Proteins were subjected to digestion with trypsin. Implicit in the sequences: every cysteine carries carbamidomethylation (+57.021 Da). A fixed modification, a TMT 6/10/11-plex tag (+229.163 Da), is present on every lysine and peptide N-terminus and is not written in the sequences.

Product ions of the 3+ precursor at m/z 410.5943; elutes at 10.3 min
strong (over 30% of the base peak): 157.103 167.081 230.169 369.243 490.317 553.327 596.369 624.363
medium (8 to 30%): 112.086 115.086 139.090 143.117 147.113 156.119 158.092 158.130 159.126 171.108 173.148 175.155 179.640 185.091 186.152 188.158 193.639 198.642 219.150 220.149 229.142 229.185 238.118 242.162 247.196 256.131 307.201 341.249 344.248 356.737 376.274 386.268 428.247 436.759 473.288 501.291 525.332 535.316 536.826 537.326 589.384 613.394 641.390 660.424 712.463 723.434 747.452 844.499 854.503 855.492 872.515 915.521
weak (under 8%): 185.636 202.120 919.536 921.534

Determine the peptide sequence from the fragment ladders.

The precursor has m/z 410.5943 and charge 3+, which gives a neutral mass of 1228.761 Da.

In the y series, reading runs from the C-terminus and begins at water plus a proton (19.018):
y1 376.274: +357.256 = K(+229.16)
y2 490.317: +114.043 = N
y3 589.384: +99.067 = V
y4 660.424: +71.040 = A
y5 747.452: +87.028 = S
y6 844.499: +97.047 = P
Whole peptide (MH+) minus the last y ion: 385.27 = R with the terminal +229.16

b fragments, read from the N-terminus, starting with one proton (1.007):
b1 386.268: +385.261 = R with the terminal +229.16
b 641.390: +255.122 = a stretch that the mass alone does not identify
b 854.503: +213.113 = perhaps G + R, or N + V (order unknown)
The gap from the last b ion to the whole peptide (MH+, less water) is 357.25, which corresponds to K(+229.16)

The peptide comes out as RPSAVNK, calculated mass 1228.766 Da.

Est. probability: 0.99
Assignments:
376.274: y1
490.317: y2
589.384: y3
660.424: y4
747.452: y5
844.499: y6
386.268: b1
193.639: b1++
242.162: b2++
641.390: b4
854.503: b6
473.288: y2-NH3
553.327: b3-NH3
624.363: b4-NH3
723.434: b5-NH3
613.394: a4
112.086: immonium R-NH3
230.169: intact tag